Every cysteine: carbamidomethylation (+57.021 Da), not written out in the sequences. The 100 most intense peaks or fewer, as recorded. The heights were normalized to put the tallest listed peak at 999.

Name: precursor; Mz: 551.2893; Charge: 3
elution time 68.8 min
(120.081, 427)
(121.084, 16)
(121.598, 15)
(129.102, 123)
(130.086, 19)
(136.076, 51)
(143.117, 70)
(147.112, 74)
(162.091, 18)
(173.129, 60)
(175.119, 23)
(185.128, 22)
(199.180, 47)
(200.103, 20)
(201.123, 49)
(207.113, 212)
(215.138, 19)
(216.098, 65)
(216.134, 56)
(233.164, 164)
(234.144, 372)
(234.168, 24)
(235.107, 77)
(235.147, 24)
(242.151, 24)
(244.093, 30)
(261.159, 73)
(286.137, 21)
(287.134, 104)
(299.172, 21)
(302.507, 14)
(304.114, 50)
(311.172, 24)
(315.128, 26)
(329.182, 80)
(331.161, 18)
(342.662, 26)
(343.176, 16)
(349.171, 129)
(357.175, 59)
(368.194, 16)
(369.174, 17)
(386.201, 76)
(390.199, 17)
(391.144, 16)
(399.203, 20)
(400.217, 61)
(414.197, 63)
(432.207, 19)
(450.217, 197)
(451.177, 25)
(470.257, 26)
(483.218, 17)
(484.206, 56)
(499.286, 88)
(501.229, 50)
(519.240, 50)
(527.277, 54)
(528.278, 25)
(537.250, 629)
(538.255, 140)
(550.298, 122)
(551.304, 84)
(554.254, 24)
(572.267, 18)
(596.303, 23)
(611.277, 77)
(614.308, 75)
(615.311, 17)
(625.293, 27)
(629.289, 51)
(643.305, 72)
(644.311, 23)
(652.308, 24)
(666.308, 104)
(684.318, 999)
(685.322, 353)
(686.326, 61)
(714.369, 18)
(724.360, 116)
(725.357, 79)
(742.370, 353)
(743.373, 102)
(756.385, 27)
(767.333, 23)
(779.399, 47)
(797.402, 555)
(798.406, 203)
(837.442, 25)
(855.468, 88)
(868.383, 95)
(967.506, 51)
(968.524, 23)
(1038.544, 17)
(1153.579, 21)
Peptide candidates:
1. ISQAVDAGIIFSTDSK	99%
PTMs: none
Monoisotopic mass: 1650.8465 Da
Intensity explained: 82%
Bond coverage: 14 of 15
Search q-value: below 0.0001
Source protein: Uncharacterized protein (100118565, A0A7M6UW47)
Location: 334-349
Protein's organism: Nasonia vitripennis
Measured neutral mass: 1650.846 Da
Stretches of unproven order: I1-S2
Peak identities: 120.081 (imm. F), 121.084 (imm. F M+1), 129.102 (y1-H2O), 130.086 (y1-NH3), 147.112 (y1), 173.129 (a2), 200.103 (internal QA), 201.123 (b2), 207.113 (internal FS-CO), 216.098 (internal SQ), 216.134 (y2-H2O), 233.164 (internal IF-CO), 234.144 (y2), 234.168 (internal IF-CO M+1), 235.107 (internal FS), 235.147 (y2 M+1), 242.151 (internal AGI), 244.093 (internal DAG), 261.159 (internal IF), 286.137 (internal AVD), 287.134 (internal SQA), 299.172 (internal QAV), 304.114 (internal STD), 311.172 (b3-H2O), 329.182 (b3), 331.161 (y3-H2O), 342.662 (y6++), 349.171 (y3), 357.175 (internal AVDA), 386.201 (internal SQAV), 390.199 (y7-H2O++), 391.144 (internal STDS), 399.203 (y7++), 400.217 (b4), 414.197 (internal QAVD), 432.207 (y4-H2O), 450.217 (y4), 499.286 (b5), 519.240 (y5-H2O), 537.250 (y5), 538.255 (y5 M+1), 596.303 (b6-H2O), 614.308 (b6), 615.311 (b6 M+1), 666.308 (y6-H2O), 684.318 (y6), 685.322 (y6 M+1), 686.326 (y6 M+2), 724.360 (b8-H2O), 742.370 (b8), 743.373 (b8 M+1), 797.402 (y7), 798.406 (y7 M+1), 837.442 (b9-H2O), 967.506 (y9), 1038.544 (y10), 1153.579 (y11)

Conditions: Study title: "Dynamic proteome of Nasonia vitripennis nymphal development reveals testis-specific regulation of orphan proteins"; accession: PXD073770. The sample was obtained from Nasonia vitripennis. Protein digestion was performed with trypsin. The experiment used Q Exactive HF as its mass spectrometer.